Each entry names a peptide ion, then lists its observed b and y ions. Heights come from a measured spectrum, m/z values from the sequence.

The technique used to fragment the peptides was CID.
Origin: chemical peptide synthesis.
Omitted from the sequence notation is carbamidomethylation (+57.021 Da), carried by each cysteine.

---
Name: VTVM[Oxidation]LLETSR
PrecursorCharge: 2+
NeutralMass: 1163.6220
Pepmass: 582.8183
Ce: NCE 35
masses: [175.119, 201.123, 262.151, 300.192, 303.166, 363.199, 433.226, 447.227, 482.760, 492.241, 533.284, 560.311, 605.325, 673.395, 718.409, 802.438, 865.445, 903.486, 964.513, 990.518, 1065.561]
heights: [42, 84, 159, 42, 16, 427, 90, 166, 999, 944, 234, 583, 620, 323, 492, 190, 718, 127, 406, 76, 45]
ann: ["y1", "b2", "y2", "b3", "y5++", "y3", "y7++", "b4", "y8++", "y4", "y9++", "b5", "y5", "b6", "y6", "b7", "y7", "b8", "y8", "b9", "y9"]

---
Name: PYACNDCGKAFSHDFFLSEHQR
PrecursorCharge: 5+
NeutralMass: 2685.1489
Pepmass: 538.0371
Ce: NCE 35
masses: [175.119, 190.431, 219.442, 220.622, 257.137, 261.123, 285.143, 303.178, 306.159, 328.659, 332.160, 355.182, 385.201, 393.524, 439.211, 440.236, 458.735, 468.221, 492.191, 503.540, 517.244, 533.708, 540.923, 569.226, 569.279, 583.622, 589.783, 590.905, 602.629, 606.234, 639.928, 655.972, 656.311, 658.313, 677.622, 686.276, 694.315, 701.829, 706.633, 721.261, 732.329, 749.647, 754.806, 769.395, 775.363, 785.672, 795.333, 809.352, 810.881, 812.319, 863.706, 874.929, 881.292, 885.854, 903.440, 916.464, 938.313, 959.388, 1015.930, 1063.532, 1066.408, 1178.559]
heights: [38, 5, 26, 78, 6, 193, 35, 137, 13, 92, 78, 48, 62, 15, 163, 321, 119, 111, 868, 156, 265, 9, 17, 160, 160, 77, 999, 213, 473, 69, 159, 579, 579, 125, 193, 75, 244, 164, 103, 274, 700, 95, 58, 162, 75, 691, 28, 198, 125, 60, 30, 66, 61, 70, 32, 65, 26, 40, 34, 22, 12, 15]
ann: ["y1", "y4+++", "y5+++", "y3++", "y6+++", "b2", "y4++", "y2", "y7+++", "y5++", "b3", "y8+++", "y6++", "y9+++", "y10+++", "y3", "y7++", "y11+++", "b4", "b13+++", "y12+++", "b9++", "y13+++", "b10++", "y4", "y14+++", "y9++", "b15+++", "y15+++", "b5", "b16+++", "y16+++", "y5", "y10++", "b17+++", "b12++", "y17+++", "y11++", "b18+++", "b6", "y18+++", "b19+++", "b13++", "y6", "y12++", "y19+++", "b20+++", "y20+++", "y13++", "b14++", "y21+++", "y14++", "b7", "b15++", "y15++", "y7", "b8", "b16++", "b17++", "y8", "b9", "y9"]

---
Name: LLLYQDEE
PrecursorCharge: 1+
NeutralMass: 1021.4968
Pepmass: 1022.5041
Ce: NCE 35
masses: [340.259, 392.130, 503.323, 520.189, 631.381, 683.252, 746.408, 796.336, 875.451, 909.420]
heights: [213, 110, 500, 999, 428, 954, 590, 625, 453, 214]
ann: ["b3", "y3", "b4", "y4", "b5", "y5", "b6", "y6", "b7", "y7"]

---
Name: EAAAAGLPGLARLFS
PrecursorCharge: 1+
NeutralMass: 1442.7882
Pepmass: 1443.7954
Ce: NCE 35
masses: [471.220, 522.303, 584.304, 593.341, 681.357, 706.425, 738.378, 763.446, 851.462, 860.499, 922.499, 973.583, 1030.604, 1078.600, 1101.641, 1172.679, 1191.684, 1243.716, 1314.753, 1338.753]
heights: [14, 16, 12, 26, 26, 38, 62, 22, 34, 237, 29, 66, 137, 322, 111, 111, 164, 150, 999, 975]
ann: ["b6", "y4", "b7", "y5", "b8", "y6", "b9", "y7", "b10", "y8", "b11", "y9", "y10", "b12", "y11", "y12", "b13", "y13", "y14", "b14"]

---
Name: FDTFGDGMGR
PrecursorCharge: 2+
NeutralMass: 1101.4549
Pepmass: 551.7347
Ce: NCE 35
masses: [175.119, 232.140, 263.103, 296.629, 363.181, 364.150, 370.163, 420.202, 420.687, 478.201, 511.219, 535.229, 568.240, 592.251, 683.267, 739.319, 740.289, 840.367, 871.329, 928.351, 955.394]
heights: [13, 96, 330, 3, 61, 250, 10, 560, 560, 11, 116, 179, 57, 999, 159, 515, 162, 813, 87, 18, 96]
ann: ["y1", "y2", "b2", "y6++", "y3", "b3", "y7++", "y4", "y8++", "y9++", "b4", "y5", "b5", "y6", "b6", "y7", "b7", "y8", "b8", "b9", "y9"]